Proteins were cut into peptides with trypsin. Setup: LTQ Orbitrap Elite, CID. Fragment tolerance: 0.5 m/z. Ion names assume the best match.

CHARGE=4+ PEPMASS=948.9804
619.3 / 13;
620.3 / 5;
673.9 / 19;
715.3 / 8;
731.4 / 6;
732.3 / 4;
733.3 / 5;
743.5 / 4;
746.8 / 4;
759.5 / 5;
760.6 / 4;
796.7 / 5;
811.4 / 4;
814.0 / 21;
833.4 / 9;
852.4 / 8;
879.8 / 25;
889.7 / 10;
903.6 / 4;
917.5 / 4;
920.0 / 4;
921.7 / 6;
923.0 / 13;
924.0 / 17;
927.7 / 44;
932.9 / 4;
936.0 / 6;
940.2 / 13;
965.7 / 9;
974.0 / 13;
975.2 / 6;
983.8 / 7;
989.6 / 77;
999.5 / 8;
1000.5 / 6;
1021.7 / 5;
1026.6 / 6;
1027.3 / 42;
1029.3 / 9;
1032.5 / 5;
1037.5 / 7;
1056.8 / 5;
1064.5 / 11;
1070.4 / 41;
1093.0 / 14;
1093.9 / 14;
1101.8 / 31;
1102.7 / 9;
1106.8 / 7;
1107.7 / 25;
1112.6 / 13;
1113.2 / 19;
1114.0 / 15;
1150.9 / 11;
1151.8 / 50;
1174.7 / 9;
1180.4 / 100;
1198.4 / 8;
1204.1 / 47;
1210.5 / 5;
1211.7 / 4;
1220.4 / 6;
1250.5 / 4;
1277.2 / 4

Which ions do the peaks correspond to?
{"879.8": "y15^2+", "923.0": "y16^2+ +S", "974.0": "y17^2+ +T", "1037.5": "y18^2+ +Q", "1101.8": "y19^2+ +Q", "1277.2": "y22^2+ +DHV", "889.7": "y23^3+ +L", "989.6": "y26^3+ +ADL", "1027.3": "y27^3+ +I", "1070.4": "y28^3+ +E", "1180.4": "y31^3+ +SDQ", "1204.1": "y32^3+ +A", "715.3": "b7", "811.4": "b8-NH3", "1107.7": "b21-H2O^2+", "1150.9": "y20^2+ or y30^3+"}

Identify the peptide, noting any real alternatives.
1. SPASDQEIADLLDHVQQTSPVTDMVRYPTPVQVR: 0.99

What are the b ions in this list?
b7.